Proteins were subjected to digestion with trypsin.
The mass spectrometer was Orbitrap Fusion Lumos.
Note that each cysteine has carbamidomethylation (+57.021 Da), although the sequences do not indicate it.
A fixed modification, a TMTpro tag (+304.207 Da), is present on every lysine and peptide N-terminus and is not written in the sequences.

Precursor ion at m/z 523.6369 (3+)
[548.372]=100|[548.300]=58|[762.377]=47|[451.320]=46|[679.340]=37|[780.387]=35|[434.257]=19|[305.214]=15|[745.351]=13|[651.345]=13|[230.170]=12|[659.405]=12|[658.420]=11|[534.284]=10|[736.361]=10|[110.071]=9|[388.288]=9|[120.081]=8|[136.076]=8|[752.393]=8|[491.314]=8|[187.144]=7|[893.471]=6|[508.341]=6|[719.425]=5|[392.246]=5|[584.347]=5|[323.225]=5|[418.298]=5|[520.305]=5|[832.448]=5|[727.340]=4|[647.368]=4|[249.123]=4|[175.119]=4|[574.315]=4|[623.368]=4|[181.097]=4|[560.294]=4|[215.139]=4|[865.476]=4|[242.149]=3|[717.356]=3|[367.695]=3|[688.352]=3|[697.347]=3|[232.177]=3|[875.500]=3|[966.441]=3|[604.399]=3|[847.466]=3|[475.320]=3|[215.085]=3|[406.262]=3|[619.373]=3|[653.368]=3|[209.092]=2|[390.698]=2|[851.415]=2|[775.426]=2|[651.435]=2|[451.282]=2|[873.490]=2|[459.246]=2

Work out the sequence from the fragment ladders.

Since the precursor at m/z 523.6369 has charge 3+, its neutral mass is 1567.889 Da.

b series, read from the N-terminus, beginning at a proton (1.007):
b1 434.257: +433.250 = E with the terminal +304.21
b2 548.300: +114.043 = N
b3 679.340: +131.040 = M
b4 780.387: +101.047 = T
b5 893.471: +113.084 = L/I
MH+ - H2O - last b ion: 657.41 = a gap (residues unknown)

So far the sequence reads ENMTL(657.41 Da), with masses in place of the unread parts. Each L may be isoleucine.

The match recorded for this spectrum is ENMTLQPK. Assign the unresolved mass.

657.41 Da is QPK(+304.21), whose residues add up to 657.413.
Its calculated mass is 1567.889 Da, and the precursor gives 1567.889.

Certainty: 99%
Peak assignments: 187.144 = int(TL-28) | 215.139 = int(TL) | 242.149 = int(LQ) | 305.214 = cleaved tag | 406.262 = a1 | 434.257 = b1 | 451.320 = y1 | 520.305 = a2 | 548.300 = b2 | 548.372 = y2 | 651.345 = a3 | 658.420 = y3-18 | 659.405 = y3-17 | 679.340 = b3 | 752.393 = a4 | 762.377 = b4-18 | 780.387 = b4 | 865.476 = a5 | 893.471 = b5